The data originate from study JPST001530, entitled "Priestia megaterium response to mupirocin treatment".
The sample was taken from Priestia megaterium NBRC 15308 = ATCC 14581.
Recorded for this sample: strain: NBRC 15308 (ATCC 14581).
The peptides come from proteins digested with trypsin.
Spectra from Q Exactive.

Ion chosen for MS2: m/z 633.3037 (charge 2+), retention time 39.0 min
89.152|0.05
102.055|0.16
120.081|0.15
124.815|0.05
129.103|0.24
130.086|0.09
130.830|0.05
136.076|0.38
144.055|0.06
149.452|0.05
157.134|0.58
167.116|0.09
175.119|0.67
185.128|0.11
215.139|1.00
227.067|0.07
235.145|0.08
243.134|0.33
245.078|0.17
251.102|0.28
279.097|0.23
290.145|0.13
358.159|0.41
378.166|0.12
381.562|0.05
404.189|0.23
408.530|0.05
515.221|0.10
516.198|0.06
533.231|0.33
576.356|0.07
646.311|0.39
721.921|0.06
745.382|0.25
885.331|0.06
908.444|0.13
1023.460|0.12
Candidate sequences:
1. IEDYVIENDR (almost certain, 99%)
Precursor error: -0.6 ppm
Intensity explained: 75%
Cleavages seen: 8 of 9
Source protein: 2,3,4,5-tetrahydropyridine-2,6-dicarboxylate N-acetyltransferase (dapD, A0A0B6AS09)
Location: 68-77
Observed mass: 1264.593 Da
Assigned peaks: 102.055 = Imm-E | 136.076 = Imm-Y | 175.119 = y_1 | 215.139 = a_2 | 227.067 = int ED-H2O | 243.134 = b_2 | 245.078 = int ED | 251.102 = int DY-CO | 279.097 = int DY | 290.145 = y_2 | 358.159 = b_3 | 378.166 = int DYV | 404.189 = y_3 | 515.221 = y_4-H2O | 516.198 = y_4-NH3 | 533.231 = y_4 | 646.311 = y_5 | 745.382 = y_6 | 908.444 = y_7 | 1023.460 = y_8